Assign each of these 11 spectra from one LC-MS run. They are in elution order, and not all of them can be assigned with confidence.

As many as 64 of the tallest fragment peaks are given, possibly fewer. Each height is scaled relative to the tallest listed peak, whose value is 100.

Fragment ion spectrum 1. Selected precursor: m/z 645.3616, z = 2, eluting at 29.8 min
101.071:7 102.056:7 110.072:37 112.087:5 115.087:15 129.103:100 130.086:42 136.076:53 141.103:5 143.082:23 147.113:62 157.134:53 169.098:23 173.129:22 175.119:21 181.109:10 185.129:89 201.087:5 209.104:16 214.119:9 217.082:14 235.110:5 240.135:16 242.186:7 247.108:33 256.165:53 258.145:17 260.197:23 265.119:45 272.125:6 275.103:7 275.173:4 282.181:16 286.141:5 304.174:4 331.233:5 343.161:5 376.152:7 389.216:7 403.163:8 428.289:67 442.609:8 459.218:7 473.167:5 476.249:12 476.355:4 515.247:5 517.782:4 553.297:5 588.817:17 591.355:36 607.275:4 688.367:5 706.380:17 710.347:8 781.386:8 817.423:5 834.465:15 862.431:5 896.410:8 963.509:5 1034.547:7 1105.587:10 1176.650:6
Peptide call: IAAAEKDYPALK
How sure: near certain, 99%
Other possibilities: n/a
Peak annotations:
ion	m/z
Imm-E	102.056
internal AA-CO	115.087
y1-H2O	129.103
y1-NH3	130.086
Imm-Y	136.076
internal PA-CO	141.103
internal AA	143.082
y1	147.113
a2	157.134
internal PA	169.098
b2	185.129
internal AE	201.087
internal AAA	214.119
internal EK-H2O	240.135
y2-H2O	242.186
b3	256.165
internal EK	258.145
y2	260.197
internal AAE	272.125
internal PAL	282.181
y3	331.233
internal AAAE	343.161
internal DYP	376.152
y4	428.289
y9++	517.782
y10++	553.297
y11++	588.817
y5	591.355
y6-H2O	688.367
y6	706.380
y7	834.465
b8	862.431
y8	963.509
y9	1034.547
y10	1105.587

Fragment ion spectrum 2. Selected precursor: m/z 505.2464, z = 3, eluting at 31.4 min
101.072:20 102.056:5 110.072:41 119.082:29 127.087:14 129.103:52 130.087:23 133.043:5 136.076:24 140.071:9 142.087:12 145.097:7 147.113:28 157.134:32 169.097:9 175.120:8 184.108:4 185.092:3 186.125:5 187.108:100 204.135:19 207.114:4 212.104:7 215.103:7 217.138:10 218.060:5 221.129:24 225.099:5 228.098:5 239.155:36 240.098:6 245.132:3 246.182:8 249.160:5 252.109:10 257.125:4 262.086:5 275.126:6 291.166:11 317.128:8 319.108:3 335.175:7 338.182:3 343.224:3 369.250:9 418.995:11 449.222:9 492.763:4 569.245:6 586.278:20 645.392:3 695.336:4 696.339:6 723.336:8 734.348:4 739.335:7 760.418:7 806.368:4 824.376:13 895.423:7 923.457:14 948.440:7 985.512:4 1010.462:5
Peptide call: DVQTFSLHHNMGK
How sure: near certain, 99%
Other possibilities: n/a
Peak annotations:
ion	m/z
Imm-Q	101.072
Imm-H	110.072
y1-H2O	129.103
y1-NH3	130.087
y1	147.113
y2-H2O	186.125
a2	187.108
y2	204.135
b2	215.103
y3	335.175
internal SLH	338.182
y4	449.222
y5-NH3	569.245
y5	586.278
y6	723.336
y8	923.457

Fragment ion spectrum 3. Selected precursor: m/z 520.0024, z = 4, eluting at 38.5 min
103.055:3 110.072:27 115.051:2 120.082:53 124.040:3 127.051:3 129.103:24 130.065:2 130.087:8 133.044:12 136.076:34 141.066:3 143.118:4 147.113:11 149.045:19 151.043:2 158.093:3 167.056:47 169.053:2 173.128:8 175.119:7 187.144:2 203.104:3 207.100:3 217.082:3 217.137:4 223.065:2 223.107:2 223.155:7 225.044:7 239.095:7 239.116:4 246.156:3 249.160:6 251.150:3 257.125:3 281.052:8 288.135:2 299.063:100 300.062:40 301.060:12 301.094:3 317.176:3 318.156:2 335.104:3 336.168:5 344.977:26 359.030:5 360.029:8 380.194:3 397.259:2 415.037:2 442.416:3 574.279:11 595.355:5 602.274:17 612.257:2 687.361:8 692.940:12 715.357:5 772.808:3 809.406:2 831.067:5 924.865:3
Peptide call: IRDC(+57.02)GIC(+57.02)GM(+15.99)GGAAFPTHIK
How sure: very likely, 90%
Other possibilities: n/a
Peak annotations:
ion	m/z
Imm-H	110.072
Imm-F	120.082
y1-H2O	129.103
y1-NH3	130.087
Imm-C(cam)	133.044
y1	147.113
internal GGAA	257.125
internal PTH-H2O	318.156
internal PTH	336.168
y3	397.259
a5	574.279
y5	595.355
b5	602.274
a6	687.361
b6	715.357

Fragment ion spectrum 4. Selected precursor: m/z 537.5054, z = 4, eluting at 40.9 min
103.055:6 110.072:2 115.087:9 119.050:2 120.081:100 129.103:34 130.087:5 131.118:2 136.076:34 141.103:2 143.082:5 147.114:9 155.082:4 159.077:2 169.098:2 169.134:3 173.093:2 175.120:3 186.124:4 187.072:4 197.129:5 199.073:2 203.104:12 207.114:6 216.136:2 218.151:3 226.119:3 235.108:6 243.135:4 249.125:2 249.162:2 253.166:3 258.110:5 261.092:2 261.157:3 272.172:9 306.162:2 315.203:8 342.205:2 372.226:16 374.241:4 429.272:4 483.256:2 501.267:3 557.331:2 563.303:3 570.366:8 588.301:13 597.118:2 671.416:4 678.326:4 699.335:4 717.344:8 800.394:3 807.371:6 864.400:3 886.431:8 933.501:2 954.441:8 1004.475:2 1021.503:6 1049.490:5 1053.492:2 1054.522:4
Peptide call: GKGKEAEDAYFSFESEGPAK
How sure: near certain, 99%
Other possibilities: n/a
Peak annotations:
ion	m/z
Imm-F	120.081
y1-H2O	129.103
y1-NH3	130.087
Imm-Y	136.076
y1	147.114
internal GP	155.082
internal DA-CO	159.077
b2-NH3	169.098
b2	186.124
internal DA	187.072
internal AY-CO	207.114
y2	218.151
b3-NH3	226.119
internal AY	235.108
y3	315.203
y4	372.226
b5-NH3	483.256
y5	501.267
y6	588.301
y7-H2O	699.335
y7	717.344
b9	886.431
a10	1021.503
b10	1049.490
Another precursor seems to contribute: AADFTPVLNK, charge 2, m/z 538.30; its peaks: b2 143.082, b3 258.110, y2 261.157, y3 374.241, y5 570.366, y6 671.416, y8 933.501

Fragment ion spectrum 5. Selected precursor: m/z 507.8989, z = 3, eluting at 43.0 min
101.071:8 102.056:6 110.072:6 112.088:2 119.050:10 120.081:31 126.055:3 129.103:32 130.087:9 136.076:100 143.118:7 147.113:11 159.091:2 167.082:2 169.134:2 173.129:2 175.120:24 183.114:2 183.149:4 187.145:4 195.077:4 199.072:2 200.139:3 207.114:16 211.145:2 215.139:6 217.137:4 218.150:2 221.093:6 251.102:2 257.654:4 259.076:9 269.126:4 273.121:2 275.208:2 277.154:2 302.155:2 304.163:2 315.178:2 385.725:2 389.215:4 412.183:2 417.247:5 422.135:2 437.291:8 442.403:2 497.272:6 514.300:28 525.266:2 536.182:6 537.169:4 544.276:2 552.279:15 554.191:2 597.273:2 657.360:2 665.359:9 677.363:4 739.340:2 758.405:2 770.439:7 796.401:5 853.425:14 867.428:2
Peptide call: QM(+15.99)YDYQYPIER
How sure: very likely, 90%
Other possibilities: n/a
Peak annotations:
ion	m/z
a1	101.071
Imm-E	102.056
Imm-R-NH3	112.088
Imm-Y	136.076
y1	175.120
internal PI-CO	183.149
internal PI	211.145
y4++	257.654
b2-NH3	259.076
y2	304.163
y3	417.247
b3-NH3	422.135
y4-NH3	497.272
y4	514.300
b4-H2O	536.182
b4-NH3	537.169
b4	554.191
y5	677.363

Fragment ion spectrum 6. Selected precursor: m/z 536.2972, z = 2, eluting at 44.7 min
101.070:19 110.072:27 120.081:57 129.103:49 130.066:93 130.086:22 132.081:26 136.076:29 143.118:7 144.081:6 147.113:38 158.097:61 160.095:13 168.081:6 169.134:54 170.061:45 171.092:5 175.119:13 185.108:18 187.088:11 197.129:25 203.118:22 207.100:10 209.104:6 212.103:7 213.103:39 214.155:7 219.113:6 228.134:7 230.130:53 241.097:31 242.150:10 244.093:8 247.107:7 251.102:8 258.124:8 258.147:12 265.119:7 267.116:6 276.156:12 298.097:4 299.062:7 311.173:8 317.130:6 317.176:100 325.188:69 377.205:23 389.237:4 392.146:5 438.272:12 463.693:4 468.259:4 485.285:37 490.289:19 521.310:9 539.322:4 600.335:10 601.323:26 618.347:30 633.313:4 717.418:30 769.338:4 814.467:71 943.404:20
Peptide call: WAPVQLTEK
How sure: near certain, 99%
Other possibilities: n/a
Peak annotations:
ion	m/z
Imm-Q	101.070
y1-H2O	129.103
y1-NH3	130.086
y1	147.113
a2	230.130
b2	258.124
y2-H2O	258.147
y2	276.156
internal PVQ	325.188
y3	377.205
internal PVQL	438.272
y4	490.289
internal PVQLT	539.322
y5-H2O	600.335
y5-NH3	601.323
y5	618.347
y6	717.418
y7	814.467

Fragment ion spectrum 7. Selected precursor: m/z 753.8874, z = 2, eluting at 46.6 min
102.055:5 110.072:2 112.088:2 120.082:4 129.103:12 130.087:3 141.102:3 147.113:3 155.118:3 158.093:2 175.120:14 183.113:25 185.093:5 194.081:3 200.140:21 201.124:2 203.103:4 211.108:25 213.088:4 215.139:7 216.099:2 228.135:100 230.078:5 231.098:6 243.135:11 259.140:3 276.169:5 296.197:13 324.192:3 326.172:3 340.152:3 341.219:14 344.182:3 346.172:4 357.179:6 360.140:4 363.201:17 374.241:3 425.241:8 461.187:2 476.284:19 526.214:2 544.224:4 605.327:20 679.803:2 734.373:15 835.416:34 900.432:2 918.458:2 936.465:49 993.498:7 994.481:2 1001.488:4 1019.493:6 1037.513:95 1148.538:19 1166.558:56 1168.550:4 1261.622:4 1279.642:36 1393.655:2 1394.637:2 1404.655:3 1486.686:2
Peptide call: LNLETTTEEISTR
How sure: near certain, 99%
Other possibilities: n/a
Peak annotations:
ion	m/z
Imm-E	102.055
Imm-R-NH3	112.088
y1-NH3	158.093
y1	175.120
internal IS-H2O	183.113
internal TT-H2O	185.093
a2	200.140
internal IS	201.124
internal TT	203.103
b2-NH3	211.108
internal ET-H2O	213.088
internal LE-CO	215.139
b2	228.135
internal ET	231.098
internal LE	243.135
y2-NH3	259.140
y2	276.169
b3-NH3	324.192
internal LET-H2O	326.172
b3	341.219
internal LET	344.182
y3-NH3	346.172
internal NLE	357.179
internal TEE	360.140
y3	363.201
internal TTEE	461.187
y4	476.284
y5	605.327
y6	734.373
y7	835.416
y8-H2O	918.458
y8	936.465
y9	1037.513
y10-H2O	1148.538
y10	1166.558
y11-H2O	1261.622
y11	1279.642

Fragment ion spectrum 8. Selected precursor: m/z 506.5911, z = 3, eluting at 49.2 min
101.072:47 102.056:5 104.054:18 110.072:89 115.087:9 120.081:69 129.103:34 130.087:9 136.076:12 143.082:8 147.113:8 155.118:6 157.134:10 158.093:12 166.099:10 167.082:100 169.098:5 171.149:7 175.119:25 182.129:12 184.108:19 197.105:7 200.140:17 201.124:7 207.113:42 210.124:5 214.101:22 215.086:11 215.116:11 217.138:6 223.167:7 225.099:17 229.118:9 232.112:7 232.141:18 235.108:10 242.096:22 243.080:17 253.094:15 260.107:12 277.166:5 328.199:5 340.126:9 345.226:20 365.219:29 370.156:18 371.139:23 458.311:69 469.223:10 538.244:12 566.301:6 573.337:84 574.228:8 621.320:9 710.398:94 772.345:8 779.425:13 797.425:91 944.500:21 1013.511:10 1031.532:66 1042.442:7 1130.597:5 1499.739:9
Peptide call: QMQVSFSHDLLGR
How sure: near certain, 99%
Other possibilities: n/a
Peak annotations:
ion	m/z
a1	101.072
Imm-M	104.054
Imm-H	110.072
Imm-F	120.081
y1-NH3	158.093
y1	175.119
internal SH-CO	197.105
internal DL-CO	201.124
internal SF-CO	207.113
y2-NH3	215.116
internal SH	225.099
internal DL	229.118
a2	232.112
y2	232.141
internal SF	235.108
b2-H2O	242.096
b2-NH3	243.080
internal HD	253.094
b2	260.107
y3-NH3	328.199
internal SHD	340.126
y3	345.226
b3-H2O	370.156
b3-NH3	371.139
y4	458.311
b4-H2O	469.223
y5	573.337
y11-NH3++	621.320
y6	710.398
y7-H2O	779.425
y7	797.425
y8	944.500
y9-H2O	1013.511
y9	1031.532
b9-H2O	1042.442
y10	1130.597

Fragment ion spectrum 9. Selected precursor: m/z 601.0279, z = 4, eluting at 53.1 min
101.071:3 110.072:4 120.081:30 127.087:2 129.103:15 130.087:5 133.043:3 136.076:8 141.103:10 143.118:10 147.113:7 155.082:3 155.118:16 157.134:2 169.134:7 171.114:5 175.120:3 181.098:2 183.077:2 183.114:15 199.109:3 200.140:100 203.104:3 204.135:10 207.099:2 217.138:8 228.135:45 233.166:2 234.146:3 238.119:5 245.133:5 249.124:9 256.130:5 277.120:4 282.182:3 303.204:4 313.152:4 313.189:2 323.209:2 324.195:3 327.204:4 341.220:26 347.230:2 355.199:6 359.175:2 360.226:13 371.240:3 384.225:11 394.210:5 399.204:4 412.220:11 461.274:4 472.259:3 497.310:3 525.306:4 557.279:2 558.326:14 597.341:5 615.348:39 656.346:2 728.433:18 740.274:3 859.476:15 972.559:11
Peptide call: GIGTFIALDAC(+57.02)KDAEVSC(+57.02)C(+57.02)GEK
How sure: toss-up, 60%
Other possibilities: other (toss-up, 40%)
Peak annotations:
ion	m/z
Imm-F	120.081
y1-H2O	129.103
y1-NH3	130.087
Imm-C(cam)	133.043
a2	143.118
y1	147.113
b2	171.114
a3	200.140
b3	228.135
y6	740.274
Another precursor seems to contribute: NILMIGPTGVGK, charge 2, m/z 600.35; its peaks: y2 204.135, y3 303.204, b3 341.220, y4 360.226, y5 461.274, b4 472.259, y6 558.326, y7 615.348, y8 728.433, y9 859.476, y10 972.559

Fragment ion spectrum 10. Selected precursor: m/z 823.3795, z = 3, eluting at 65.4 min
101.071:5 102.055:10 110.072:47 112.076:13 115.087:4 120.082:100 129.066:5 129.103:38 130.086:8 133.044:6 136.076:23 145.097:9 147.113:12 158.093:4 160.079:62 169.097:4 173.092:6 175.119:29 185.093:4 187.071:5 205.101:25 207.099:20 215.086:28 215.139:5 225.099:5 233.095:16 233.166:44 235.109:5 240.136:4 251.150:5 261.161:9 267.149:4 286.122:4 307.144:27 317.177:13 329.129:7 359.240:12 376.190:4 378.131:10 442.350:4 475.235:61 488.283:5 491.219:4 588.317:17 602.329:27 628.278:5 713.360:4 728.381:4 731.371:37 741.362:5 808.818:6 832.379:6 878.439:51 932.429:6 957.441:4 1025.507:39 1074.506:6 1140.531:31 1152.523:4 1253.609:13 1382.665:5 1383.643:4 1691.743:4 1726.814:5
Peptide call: MTAGETWESC(+57.02)IKEIEDLPAC(+57.02)K
How sure: very likely, 90%
Other possibilities: n/a
Peak annotations:
ion	m/z
Imm-E	102.055
y1-H2O	129.103
y1-NH3	130.086
Imm-C(cam)	133.044
y1	147.113
a2	205.101
b2-H2O	215.086
b2	233.095
b3-H2O	286.122
y2	307.144
internal PAC(+57.02)	329.129
y4	475.235
y5	588.317
y7	832.379
y9	1074.506
b20-H2O++	1152.523

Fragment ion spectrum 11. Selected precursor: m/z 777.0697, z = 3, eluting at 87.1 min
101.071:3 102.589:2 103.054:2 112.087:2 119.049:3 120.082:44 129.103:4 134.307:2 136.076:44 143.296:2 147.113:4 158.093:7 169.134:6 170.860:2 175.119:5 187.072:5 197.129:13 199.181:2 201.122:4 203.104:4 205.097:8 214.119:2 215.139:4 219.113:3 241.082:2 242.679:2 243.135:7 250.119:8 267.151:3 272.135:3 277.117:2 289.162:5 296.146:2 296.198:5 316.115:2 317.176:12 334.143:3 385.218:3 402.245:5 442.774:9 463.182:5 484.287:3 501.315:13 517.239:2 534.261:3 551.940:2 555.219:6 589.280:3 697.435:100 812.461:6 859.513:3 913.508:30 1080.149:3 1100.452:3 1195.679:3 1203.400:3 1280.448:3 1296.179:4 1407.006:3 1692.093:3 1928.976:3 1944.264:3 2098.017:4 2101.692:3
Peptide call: FGEEVFFAVNYITDPVVIGGR
How sure: near certain, 99%
Other possibilities: n/a
Peak annotations:
ion	m/z
Imm-R-NH3	112.087
Imm-F	120.082
Imm-Y	136.076
y1-NH3	158.093
internal PV-CO	169.134
y1	175.119
internal GE	187.072
internal PV	197.129
b2	205.097
internal VN	214.119
internal IT	215.139
internal FA	219.113
y3-NH3	272.135
y3	289.162
internal PVV	296.198
internal GEE	316.115
b3	334.143
y4-NH3	385.218
y4	402.245
b4	463.182
y5-NH3	484.287
y5	501.315
y7	697.435
y8	812.461
y9	913.508

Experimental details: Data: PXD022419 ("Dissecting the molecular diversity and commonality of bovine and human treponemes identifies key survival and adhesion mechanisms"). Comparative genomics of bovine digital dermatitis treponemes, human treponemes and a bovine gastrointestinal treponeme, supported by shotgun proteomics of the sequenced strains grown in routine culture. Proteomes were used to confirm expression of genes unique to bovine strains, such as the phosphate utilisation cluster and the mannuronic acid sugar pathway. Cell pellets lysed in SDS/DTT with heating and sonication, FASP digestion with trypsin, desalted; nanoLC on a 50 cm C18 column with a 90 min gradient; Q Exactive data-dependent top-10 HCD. Sample details: material: cell pellet. The digesting enzyme was trypsin. Note that the instrument was Q Exactive.